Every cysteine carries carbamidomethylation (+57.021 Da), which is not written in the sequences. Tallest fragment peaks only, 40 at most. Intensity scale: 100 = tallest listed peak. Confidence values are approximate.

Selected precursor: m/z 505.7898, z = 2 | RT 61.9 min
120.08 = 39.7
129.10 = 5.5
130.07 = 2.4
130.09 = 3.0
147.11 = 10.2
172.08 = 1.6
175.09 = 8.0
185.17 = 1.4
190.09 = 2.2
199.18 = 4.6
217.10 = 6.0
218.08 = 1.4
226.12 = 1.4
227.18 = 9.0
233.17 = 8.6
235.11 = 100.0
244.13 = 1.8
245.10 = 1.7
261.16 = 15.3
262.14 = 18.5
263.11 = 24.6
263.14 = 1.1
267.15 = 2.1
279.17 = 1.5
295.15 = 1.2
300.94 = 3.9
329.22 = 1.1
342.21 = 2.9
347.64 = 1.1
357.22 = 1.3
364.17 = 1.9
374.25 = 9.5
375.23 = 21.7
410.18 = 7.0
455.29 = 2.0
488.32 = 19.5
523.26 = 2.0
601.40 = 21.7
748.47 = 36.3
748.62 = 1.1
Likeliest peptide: DFFLILDK (confidence 0.99)
Mods: none
Molecular formula: C50H75N9O13
Theoretical neutral mass: 1009.5484 Da
Precursor mass error: +16.4 ppm
Explained intensity: 91%
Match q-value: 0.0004
Precursor neutral mass: 1009.565 Da
Stretches of unproven order: D1-F2
Peaks accounted for:
147.11 → y1+
262.14 → y2+
375.23 → y3+
488.32 → y4+
601.40 → y5+
748.47 → y6+
263.11 → b2+
410.18 → b3+
523.26 → b4+
129.10 → y1-H2O+
130.09 → y1-NH3+
244.13 → y2-H2O+
357.22 → y3-H2O+
245.10 → b2-H2O+
235.11 → a2+
199.18 → internal-LI-CO
227.18 → internal-LI
233.17 → internal-FL-CO
261.16 → internal-FL
267.15 → internal-FF-CO
295.15 → internal-FF
342.21 → internal-ILD
374.25 → internal-FLI
455.29 → internal-LILD
120.08 → imm F

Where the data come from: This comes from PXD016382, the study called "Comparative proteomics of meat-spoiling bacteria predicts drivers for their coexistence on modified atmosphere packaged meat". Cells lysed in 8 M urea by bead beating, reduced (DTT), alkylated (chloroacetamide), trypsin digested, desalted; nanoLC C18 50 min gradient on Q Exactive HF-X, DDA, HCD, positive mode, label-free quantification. The sample: material: bacterial cells; medium: meat simulation medium; time: exponential growth phase. For digestion, trypsin was used. Instrument: Q Exactive HF-X, HCD.